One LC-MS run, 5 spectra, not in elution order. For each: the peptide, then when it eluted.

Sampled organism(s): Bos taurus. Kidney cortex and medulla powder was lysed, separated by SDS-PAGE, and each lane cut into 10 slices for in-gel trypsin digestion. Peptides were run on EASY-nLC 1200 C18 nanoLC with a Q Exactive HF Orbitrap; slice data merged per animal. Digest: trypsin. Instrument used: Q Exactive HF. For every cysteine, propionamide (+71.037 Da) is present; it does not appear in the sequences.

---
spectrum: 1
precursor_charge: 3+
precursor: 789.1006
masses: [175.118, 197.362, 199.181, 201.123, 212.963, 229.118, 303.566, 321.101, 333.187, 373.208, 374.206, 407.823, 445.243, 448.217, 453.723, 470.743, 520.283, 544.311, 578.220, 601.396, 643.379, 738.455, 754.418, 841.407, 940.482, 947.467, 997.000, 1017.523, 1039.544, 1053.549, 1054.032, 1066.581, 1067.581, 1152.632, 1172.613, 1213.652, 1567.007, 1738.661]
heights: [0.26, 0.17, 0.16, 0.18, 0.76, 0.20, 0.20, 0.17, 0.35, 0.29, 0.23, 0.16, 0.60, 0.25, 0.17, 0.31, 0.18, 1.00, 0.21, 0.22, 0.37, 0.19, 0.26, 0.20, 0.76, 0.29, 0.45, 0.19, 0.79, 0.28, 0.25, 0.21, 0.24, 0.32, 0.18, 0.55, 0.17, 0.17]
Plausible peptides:
* QRVEAAVGEVLFQEAHEVILK (very strong, 99%)
Fragment annotation:
- 601.396: y(5)
- 738.455: y(6)
- 1066.581: y(9)
- 1213.652: y(10)
- 754.418: b(7)
- 940.482: b(9)
- 470.743: b(9)^2
- 1039.544: b(10)
- 520.283: b(10)^2
- 1152.632: b(11)
- 947.467: b(17)^2
- 997.000: b(18)^2
- 1053.549: b(19)^2
- 201.123: int(VE-CO)
- 229.118: int(VE)
- 1067.581: y(9) 13C
RT: 71.5 min

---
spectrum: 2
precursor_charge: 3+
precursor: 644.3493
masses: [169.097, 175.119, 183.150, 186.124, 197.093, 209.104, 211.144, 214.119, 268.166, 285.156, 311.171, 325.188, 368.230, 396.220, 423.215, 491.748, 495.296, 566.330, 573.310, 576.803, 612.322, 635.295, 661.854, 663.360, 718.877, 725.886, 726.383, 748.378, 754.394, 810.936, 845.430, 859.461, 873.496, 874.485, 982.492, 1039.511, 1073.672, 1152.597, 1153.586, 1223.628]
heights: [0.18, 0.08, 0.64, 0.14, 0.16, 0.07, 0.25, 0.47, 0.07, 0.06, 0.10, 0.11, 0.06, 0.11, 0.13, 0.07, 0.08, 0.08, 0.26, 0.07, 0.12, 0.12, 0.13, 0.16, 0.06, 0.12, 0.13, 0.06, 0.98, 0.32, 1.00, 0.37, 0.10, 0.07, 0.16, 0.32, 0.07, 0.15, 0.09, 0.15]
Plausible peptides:
* VNPLGGAVALGHPLGCTGAR (very strong, 99%)
Fragment annotation:
- 175.119: y(1)
- 635.295: y(6)
- 748.378: y(7)
- 845.430: y(8)
- 423.215: y(8)^2
- 982.492: y(9)
- 491.748: y(9)^2
- 1039.511: y(10)
- 1152.597: y(11)
- 576.803: y(11)^2
- 1223.628: y(12)
- 612.322: y(12)^2
- 661.854: y(13)^2
- 725.886: y(15)^2
- 754.394: y(16)^2
- 810.936: y(17)^2
- 859.461: y(18)^2
- 573.310: y(18)^3
- 214.119: b(2)
- 311.171: b(3)
- 197.093: b(2)-NH3
- 186.124: a(2)
- 183.150: int(PL-CO)
- 211.144: int(PL)
- 268.166: int(PLG)
- 285.156: int(GGAV)
- 325.188: int(NPL)
- 495.296: int(PLGGAV)
- 726.383: y(15)^2 13C
RT: 49.9 min

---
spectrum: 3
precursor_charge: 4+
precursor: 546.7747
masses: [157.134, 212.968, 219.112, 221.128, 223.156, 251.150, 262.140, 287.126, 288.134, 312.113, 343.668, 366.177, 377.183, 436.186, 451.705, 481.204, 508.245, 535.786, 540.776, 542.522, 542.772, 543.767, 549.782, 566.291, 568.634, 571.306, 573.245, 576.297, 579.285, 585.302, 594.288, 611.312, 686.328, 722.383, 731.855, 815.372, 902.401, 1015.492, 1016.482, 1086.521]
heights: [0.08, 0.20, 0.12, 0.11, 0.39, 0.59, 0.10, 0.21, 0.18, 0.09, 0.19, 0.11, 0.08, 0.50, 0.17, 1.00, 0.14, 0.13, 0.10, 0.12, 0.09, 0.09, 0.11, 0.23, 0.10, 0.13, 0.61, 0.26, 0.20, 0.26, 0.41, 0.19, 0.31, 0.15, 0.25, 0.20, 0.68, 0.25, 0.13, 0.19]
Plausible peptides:
* HLDDLKGTFAALSELHCDK (very strong, 99%)
Fragment annotation:
- 262.140: y(2)
- 436.186: y(3)
- 573.245: y(4)
- 287.126: y(4)^2
- 686.328: y(5)
- 343.668: y(5)^2
- 815.372: y(6)
- 902.401: y(7)
- 451.705: y(7)^2
- 1015.492: y(8)
- 508.245: y(8)^2
- 1086.521: y(9)
- 543.767: y(9)^2
- 579.285: y(10)^2
- 731.855: y(13)^2
- 568.634: y(15)^3
- 251.150: b(2)
- 366.177: b(3)
- 481.204: b(4)
- 594.288: b(5)
- 722.383: b(6)
- 549.782: b(10)^2
- 585.302: b(11)^2
- 540.776: b(10)-H2O^2
- 576.297: b(11)-H2O^2
- 223.156: a(2)
- 566.291: a(5)
- 542.522: precursor-NH3^4
- 219.112: int(FA)
- 312.113: int(HC)
- 377.183: int(GTFA)
- 542.772: precursor-NH3^4 13C
RT: 61.8 min

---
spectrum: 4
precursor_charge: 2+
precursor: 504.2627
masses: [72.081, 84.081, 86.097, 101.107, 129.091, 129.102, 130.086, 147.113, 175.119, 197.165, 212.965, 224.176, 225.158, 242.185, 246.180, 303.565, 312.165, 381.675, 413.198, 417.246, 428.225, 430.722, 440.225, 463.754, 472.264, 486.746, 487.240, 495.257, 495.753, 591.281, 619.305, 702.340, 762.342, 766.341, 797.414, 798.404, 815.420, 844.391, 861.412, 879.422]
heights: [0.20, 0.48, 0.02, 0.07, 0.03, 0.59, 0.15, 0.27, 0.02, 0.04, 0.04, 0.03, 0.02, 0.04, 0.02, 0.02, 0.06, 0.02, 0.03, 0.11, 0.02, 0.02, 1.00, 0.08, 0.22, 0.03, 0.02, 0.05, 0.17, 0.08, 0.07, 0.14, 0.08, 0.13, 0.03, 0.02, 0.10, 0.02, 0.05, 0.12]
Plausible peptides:
* KLM[Oxidation]SDNGVK (very strong, 99%)
Fragment annotation:
- 147.113: y(1)
- 246.180: y(2)
- 417.246: y(4)
- 619.305: y(6)
- 766.341: y(7)
- 879.422: y(8)
- 242.185: b(2)
- 591.281: b(5)
- 762.342: b(7)
- 381.675: b(7)^2
- 861.412: b(8)
- 129.102: y(1)-H2O
- 130.086: y(1)-NH3
- 702.340: y(7)-CH4SO
- 815.420: y(8)-CH4SO
- 224.176: b(2)-H2O
- 225.158: b(2)-NH3
- 797.414: b(8)-CH4SO
- 844.391: b(8)-NH3
- 101.107: a(1)
- 472.264: precursor-CH4SO^2
- 495.257: precursor-H2O^2
- 495.753: precursor-NH3^2
- 72.081: imm V
- 84.081: imm K-NH3
- 86.097: imm L/I
RT: 8.0 min

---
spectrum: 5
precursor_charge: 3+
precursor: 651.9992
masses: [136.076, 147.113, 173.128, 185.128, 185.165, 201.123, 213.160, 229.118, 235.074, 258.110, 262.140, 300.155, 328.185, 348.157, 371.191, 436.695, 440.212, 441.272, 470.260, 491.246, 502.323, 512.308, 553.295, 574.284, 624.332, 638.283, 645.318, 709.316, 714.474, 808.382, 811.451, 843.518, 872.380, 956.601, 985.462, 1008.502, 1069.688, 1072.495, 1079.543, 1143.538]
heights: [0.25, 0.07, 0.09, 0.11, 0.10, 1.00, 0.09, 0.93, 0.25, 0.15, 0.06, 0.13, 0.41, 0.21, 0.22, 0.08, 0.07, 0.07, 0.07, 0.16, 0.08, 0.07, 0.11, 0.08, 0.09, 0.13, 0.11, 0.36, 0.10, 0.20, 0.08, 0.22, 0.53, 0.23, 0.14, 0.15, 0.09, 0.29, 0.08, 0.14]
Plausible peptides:
* DLVLAADLASLYAM[Oxidation]TQDK (very strong, 99%)
Fragment annotation:
- 147.113: y(1)
- 262.140: y(2)
- 491.246: y(4)
- 638.283: y(5)
- 709.316: y(6)
- 872.380: y(7)
- 436.695: y(7)^2
- 985.462: y(8)
- 1072.495: y(9)
- 1143.538: y(10)
- 229.118: b(2)
- 328.185: b(3)
- 441.272: b(4)
- 512.308: b(5)
- 811.451: b(8)
- 574.284: y(5)-CH4SO
- 645.318: y(6)-CH4SO
- 808.382: y(7)-CH4SO
- 1008.502: y(9)-CH4SO
- 1079.543: y(10)-CH4SO
- 201.123: a(2)
- 185.128: int(LA)
- 185.165: int(LV-CO)
- 213.160: int(LV)
- 258.110: int(AAD)
- 300.155: int(ADL)
- 371.191: int(LAAD)
- 136.076: imm Y
Probably mixed in: M[Oxidation]SLLELVEILK/2 at m/z 652.38, with b(2) 235.074, b(3) 348.157, y(4) 502.323, y(6) 714.474, y(7) 843.518, y(8) 956.601, y(9) 1069.688
RT: 81.9 min